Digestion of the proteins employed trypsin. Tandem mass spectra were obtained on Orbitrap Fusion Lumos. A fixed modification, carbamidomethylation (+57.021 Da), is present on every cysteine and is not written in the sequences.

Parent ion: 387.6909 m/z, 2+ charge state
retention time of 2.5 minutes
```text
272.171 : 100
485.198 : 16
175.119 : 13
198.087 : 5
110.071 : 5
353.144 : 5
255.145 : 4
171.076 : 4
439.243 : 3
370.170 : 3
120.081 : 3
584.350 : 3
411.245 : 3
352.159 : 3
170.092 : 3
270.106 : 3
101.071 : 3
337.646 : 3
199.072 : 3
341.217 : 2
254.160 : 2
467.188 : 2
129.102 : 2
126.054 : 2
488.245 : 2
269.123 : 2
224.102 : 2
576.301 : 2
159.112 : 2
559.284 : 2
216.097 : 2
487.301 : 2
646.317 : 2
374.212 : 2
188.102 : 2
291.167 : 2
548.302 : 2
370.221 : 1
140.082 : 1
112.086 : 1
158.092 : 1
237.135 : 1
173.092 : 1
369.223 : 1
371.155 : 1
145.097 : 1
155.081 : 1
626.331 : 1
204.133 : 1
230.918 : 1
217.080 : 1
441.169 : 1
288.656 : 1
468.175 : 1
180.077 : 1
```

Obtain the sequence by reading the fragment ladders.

Precursor: m/z 387.6909; charge: 2+; neutral mass: 773.367 Da.

The y series is read from the C-terminus and starts from water plus a proton (19.018):
y1 175.119: +156.101 = R
y2 272.171: +97.052 = P
y4 488.245: +216.074 = a gap (could be D + T, or E + S, in either order)
y5 559.284: +71.039 = A
y6 646.317: +87.033 = S
What is left from the last y ion to MH+: 128.06 = Q

From these steps alone: QSA(216.074 Da)PR.

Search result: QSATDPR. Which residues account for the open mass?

- TD: calculated 216.075, observed 216.074
The whole peptide comes to 773.367 Da, against 773.367 measured.

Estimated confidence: almost certain, 99%
Fragment annotation:
a1+ 101.07
R-NH3 immonium 112.09
internal AT-CO 145.10
internal AT-H2O 155.08
y1-NH3+ 158.09
internal AT 173.09
y1+ 175.12
a2+ 188.10
b2-H2O+ 198.09
b2-NH3+ 199.07
b2+ 216.10
internal TD 217.08
y2-H2O+ 254.16
y2-NH3+ 255.15
b3-H2O+ 269.12
b3-NH3+ 270.11
y2+ 272.17
b4-H2O+ 370.17
b4-NH3+ 371.16
b5-H2O+ 485.20
y4+ 488.25
y5+ 559.28
y6+ 646.32